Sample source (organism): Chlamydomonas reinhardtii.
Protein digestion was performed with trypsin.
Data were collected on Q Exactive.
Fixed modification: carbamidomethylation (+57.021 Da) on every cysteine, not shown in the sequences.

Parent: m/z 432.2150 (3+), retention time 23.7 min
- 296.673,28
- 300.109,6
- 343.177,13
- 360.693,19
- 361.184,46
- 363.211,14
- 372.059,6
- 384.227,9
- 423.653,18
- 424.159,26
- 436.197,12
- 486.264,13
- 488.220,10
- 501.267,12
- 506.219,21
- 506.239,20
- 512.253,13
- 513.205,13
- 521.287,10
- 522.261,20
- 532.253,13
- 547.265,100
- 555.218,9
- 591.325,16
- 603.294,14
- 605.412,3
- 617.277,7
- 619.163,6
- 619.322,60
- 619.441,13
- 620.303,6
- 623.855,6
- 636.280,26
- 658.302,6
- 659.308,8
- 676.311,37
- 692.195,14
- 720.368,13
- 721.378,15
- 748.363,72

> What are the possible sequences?
1) AYRDLEWEGR [0.98]

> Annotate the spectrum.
{"547.27": "y4", "748.36": "b6", "619.32": "b5", "361.18": "y3", "676.31": "y5", "506.24": "b4", "591.33": "a5", "363.21": "a3", "603.29": "y9-H2O 2+", "532.25": "b8 2+", "343.18": "y3-H2O", "720.37": "a6", "488.22": "b4-H2O", "658.30": "y5-H2O"}

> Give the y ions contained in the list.
y3, y4 and y5.

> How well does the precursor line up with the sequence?
The theoretical m/z is 432.2107, which gives an error of +10.0 ppm.

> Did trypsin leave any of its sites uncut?
The missed-cleavage count is 1, with no cut after R3.

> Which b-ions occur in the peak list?
b4, b5, b6 and b8.